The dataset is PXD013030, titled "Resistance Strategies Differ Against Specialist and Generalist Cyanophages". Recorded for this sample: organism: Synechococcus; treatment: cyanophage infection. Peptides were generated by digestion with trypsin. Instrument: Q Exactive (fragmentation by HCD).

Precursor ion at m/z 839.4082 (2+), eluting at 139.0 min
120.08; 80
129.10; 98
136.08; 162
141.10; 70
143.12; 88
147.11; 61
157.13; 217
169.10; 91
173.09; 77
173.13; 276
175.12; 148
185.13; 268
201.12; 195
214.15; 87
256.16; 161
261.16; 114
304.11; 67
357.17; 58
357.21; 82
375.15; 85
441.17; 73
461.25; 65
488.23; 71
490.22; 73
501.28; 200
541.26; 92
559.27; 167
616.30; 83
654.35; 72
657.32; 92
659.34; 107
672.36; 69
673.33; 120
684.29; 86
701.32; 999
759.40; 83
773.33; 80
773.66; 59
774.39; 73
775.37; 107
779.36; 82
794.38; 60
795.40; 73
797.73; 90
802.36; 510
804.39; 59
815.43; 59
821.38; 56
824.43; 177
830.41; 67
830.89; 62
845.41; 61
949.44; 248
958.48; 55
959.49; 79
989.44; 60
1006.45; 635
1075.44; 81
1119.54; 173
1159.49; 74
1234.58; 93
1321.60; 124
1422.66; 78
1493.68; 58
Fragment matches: [(147.11, "y1"), (490.22, "y4"), (701.32, "y6"), (802.36, "y7"), (949.44, "y8"), (1006.45, "y9"), (1119.54, "y10"), (1234.58, "y11"), (1321.60, "y12"), (1493.68, "y14"), (185.13, "b2"), (256.16, "b3"), (357.21, "b4"), (559.27, "b6"), (672.36, "b7"), (129.10, "y1-H2O"), (684.29, "y6-NH3"), (541.26, "b6-H2O"), (654.35, "b7-H2O"), (959.49, "b10-H2O"), (157.13, "a2"), (830.41, "prec-H2O^2"), (830.89, "prec-NH3^2"), (173.09, "int. AT"), (304.11, "int. TSD"), (375.15, "int. ATSD"), (120.08, "imm(F)")]
Ranking:
1. AIATSDLGFTPNND[Carbamidomethyl]GK	45%
Observed mass: 1676.802 Da